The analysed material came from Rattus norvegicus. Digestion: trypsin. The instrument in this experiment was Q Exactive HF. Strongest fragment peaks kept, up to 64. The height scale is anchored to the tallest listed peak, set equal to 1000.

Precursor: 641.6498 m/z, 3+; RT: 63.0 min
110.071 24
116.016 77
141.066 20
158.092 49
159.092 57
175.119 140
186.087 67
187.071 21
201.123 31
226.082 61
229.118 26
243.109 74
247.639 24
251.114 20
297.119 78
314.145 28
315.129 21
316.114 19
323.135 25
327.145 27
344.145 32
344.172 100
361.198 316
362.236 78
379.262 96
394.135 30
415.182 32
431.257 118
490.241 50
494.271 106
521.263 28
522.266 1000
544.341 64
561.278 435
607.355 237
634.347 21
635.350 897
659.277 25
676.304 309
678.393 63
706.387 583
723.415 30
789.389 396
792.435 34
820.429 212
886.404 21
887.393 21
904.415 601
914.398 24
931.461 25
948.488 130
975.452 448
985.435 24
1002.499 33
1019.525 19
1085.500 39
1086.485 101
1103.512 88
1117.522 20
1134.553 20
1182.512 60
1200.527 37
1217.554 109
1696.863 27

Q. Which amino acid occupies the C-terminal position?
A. R, arginine.

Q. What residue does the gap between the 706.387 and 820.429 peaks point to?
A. With a residue mass of 114.043, asparagine (N) matches the gap of 114.042.

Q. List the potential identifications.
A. [+304.2071]-GC[+57.0215]LANQADLDAEWR, probability 0.99

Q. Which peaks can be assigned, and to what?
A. 158.09 is y1-NH3, 159.09 is immonium W, 175.12 is y1, 186.09 is internal AN, 187.07 is internal AD, 201.12 is internal DL-CO, 229.12 is internal DL, 243.11 is internal NQ, 314.15 is internal ANQ, 315.13 is internal QAD, 316.11 is internal DAE, 344.15 is internal DLD, 344.17 is y2-NH3, 361.20 is y2, 362.24 is b1, 415.18 is internal ADLD, 490.24 is y3, 494.27 is a2, 522.27 is b2, 561.28 is y4, 607.36 is a3, 635.35 is b3, 659.28 is y5-NH3, 676.30 is y5, 678.39 is a4, 706.39 is b4, 789.39 is y6, 792.44 is a5, 820.43 is b5, 886.40 is y7-H2O, 887.39 is y7-NH3, 904.42 is y7, 931.46 is b6-NH3, 948.49 is b6, 975.45 is y8, 1002.50 is b7-NH3, 1019.53 is b7, 1085.50 is y9-H2O, 1086.49 is y9-NH3, 1103.51 is y9, 1117.52 is b8-NH3, 1134.55 is b8, 1200.53 is y10-NH3, 1217.55 is y10

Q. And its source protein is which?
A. Glypican-1 (Gpc1, P35053), residues 278 to 291.

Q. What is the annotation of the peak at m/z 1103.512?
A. m/z 1103.512 = y9; the last 9 residues (QADLDAEWR), charge 1+.

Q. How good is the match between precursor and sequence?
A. The m/z calculates to 641.6498, so the error is -0.1 ppm.